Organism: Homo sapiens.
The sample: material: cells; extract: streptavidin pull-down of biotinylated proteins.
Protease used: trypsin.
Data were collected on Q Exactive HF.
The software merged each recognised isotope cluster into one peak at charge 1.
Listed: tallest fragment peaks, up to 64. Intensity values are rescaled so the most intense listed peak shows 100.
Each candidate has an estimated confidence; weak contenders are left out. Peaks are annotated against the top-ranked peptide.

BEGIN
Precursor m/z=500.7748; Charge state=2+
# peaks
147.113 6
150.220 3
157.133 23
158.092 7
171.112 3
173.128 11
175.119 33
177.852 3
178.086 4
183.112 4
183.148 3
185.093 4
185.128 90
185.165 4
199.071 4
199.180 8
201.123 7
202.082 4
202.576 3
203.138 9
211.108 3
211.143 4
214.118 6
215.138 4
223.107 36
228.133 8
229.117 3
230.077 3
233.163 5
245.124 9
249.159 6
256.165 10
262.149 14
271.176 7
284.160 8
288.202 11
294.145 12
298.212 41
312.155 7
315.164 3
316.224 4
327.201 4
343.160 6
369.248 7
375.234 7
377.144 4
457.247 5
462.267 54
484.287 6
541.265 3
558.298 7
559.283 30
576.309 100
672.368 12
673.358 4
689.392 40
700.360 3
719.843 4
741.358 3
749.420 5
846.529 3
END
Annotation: 175.119 = y1, 262.149 = y2, 375.234 = y3, 462.267 = y4, 576.309 = y5, 689.392 = y6, 199.071 = b2, 312.155 = b3, 158.092 = y1-17, 245.124 = y2-17, 558.298 = y5-18, 559.283 = y5-17, 672.368 = y6-17, 294.145 = b3-18, 284.160 = a3, 173.128 = int(SI-28), 183.112 = int(SI-18), 201.123 = int(SI), 202.082 = int(NS), 228.133 = int(LN), 315.164 = int(LNS)
Ranked matches:
* [-17.0265]-QSILNSLSR [confident]
Formula: C42H73N13O15
Explained intensity: 51%
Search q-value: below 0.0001
Neutral mass: 999.535 Da
Stretches of unproven order: Q1-S2